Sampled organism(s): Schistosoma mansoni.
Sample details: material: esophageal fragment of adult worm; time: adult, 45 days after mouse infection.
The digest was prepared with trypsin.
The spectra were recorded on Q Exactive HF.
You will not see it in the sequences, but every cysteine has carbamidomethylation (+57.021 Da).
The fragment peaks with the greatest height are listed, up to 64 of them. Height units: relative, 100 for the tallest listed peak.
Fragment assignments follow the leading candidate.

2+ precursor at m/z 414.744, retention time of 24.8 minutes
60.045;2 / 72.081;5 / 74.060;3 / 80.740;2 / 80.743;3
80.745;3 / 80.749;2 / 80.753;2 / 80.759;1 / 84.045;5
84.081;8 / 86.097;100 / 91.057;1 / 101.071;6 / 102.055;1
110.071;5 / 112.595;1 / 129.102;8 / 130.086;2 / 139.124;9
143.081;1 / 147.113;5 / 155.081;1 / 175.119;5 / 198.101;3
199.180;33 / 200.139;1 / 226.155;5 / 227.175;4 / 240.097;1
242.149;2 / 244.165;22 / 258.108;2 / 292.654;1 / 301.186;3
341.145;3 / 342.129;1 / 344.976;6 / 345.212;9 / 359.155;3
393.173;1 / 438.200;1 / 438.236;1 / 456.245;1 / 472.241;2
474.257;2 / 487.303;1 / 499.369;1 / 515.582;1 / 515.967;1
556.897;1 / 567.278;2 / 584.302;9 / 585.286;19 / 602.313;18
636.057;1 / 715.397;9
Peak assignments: 74.060 [Imm-T], 84.045 [Imm-E-18], 84.081 [Imm-K-17], 86.097 [Imm-L/I], 101.071 [Imm-Q], 102.055 [Imm-E], 129.102 [y1-18], 130.086 [y1-17], 147.113 [y1], 199.180 [a2], 226.155 [y2-18], 227.175 [b2], 240.097 [internal-QE-18], 242.149 [internal-LQ], 244.165 [y2], 258.108 [internal-QE], 292.654 [y5-18^2], 341.145 [internal-QET-18], 345.212 [y3], 359.155 [internal-QET], 456.245 [y4-18], 472.241 [internal-LQET], 474.257 [y4], 584.302 [y5-18], 585.286 [y5-17], 602.313 [y5], 715.397 [y6]
Suggested sequence: LLQETPK
Conf.: 99%
Elemental formula: C37H65N9O12; Explained intensity: 80%; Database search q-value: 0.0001; Measured neutral mass: 827.473 Da; Residues whose order the peaks leave open: none